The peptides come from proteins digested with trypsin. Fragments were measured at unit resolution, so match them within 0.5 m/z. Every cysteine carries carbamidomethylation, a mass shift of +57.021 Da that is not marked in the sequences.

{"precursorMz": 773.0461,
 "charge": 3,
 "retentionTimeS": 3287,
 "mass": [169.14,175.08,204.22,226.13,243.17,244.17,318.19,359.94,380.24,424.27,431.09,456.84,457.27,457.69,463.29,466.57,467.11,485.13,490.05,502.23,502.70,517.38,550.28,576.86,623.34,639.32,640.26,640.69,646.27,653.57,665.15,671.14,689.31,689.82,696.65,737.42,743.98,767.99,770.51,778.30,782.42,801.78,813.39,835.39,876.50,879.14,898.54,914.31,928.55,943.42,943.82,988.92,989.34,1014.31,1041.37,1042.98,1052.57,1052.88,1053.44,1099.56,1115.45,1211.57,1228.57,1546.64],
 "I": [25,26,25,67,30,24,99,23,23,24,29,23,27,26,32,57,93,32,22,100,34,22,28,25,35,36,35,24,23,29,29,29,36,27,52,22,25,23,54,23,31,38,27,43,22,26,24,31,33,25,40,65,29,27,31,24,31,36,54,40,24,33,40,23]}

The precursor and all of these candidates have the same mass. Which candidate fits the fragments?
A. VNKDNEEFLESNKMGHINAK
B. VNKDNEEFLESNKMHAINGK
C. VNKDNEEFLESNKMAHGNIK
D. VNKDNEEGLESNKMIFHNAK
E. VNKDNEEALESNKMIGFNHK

(B)
Matched b and y ions: 11 for A, 16 for B, 13 for C, 5 for D and 4 for E.

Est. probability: 0.99
Peak identities: y2 204.22 | y3 318.19 | b4 457.27 | y5 502.23 | y10^2 550.28 | y6 639.32 | b11^2 or y17-H2O^3 653.57 | y7 770.51 | y8 898.54 | b16^2 943.82 | y17^2 988.92 | y18^2 1052.88 | y10 1099.56 | y11 1228.57